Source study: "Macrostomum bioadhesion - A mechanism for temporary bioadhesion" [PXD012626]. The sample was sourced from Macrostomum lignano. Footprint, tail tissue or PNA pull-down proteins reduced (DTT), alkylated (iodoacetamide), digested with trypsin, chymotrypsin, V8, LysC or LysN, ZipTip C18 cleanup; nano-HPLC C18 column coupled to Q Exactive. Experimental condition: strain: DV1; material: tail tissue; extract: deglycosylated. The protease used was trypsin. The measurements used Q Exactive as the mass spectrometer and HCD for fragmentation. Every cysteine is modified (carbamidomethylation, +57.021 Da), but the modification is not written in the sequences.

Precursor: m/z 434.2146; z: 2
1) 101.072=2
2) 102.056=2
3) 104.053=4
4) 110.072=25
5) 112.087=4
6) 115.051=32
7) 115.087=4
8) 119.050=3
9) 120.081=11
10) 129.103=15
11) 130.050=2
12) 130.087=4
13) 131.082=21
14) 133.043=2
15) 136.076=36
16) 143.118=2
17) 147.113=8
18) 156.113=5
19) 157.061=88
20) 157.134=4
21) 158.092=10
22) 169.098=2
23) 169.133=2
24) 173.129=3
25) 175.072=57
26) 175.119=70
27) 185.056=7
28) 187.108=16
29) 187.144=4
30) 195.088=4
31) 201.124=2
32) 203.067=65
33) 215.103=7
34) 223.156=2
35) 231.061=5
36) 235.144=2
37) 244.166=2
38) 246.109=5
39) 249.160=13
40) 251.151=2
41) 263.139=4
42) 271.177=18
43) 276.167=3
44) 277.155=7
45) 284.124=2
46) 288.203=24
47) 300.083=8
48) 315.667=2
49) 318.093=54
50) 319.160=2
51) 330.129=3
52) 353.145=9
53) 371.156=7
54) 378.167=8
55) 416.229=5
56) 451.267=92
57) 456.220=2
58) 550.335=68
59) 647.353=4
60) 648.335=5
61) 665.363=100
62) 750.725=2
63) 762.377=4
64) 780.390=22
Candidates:
#1 SDDVYLR 99%
Elemental formula: C37H58N10O14 | Precursor error: +1.4 ppm | Share of listed intensity explained: 71% | Backbone bonds with an ion: 6 of 6 | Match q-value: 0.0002 | Precursor neutral mass: 866.415 Da | Residues the ladder does not order: none
Ions assigned:
imm R-NH3: 112.087
imm Y: 136.076
y1-NH3: 158.092
a2: 175.072
y1: 175.119
b2-H2O: 185.056
int DV-CO: 187.108
b2: 203.067
int DV: 215.103
int DD: 231.061
int VY-CO: 235.144
int YL-CO: 249.160
int VY: 263.139
y2-NH3: 271.177
int YL: 277.155
y2: 288.203
b3-H2O: 300.083
b3: 318.093
int DDV: 330.129
int DVY: 378.167
y3: 451.267
y4: 550.335
y5-H2O: 647.353
y5-NH3: 648.335
y5: 665.363
y6-H2O: 762.377
y6: 780.390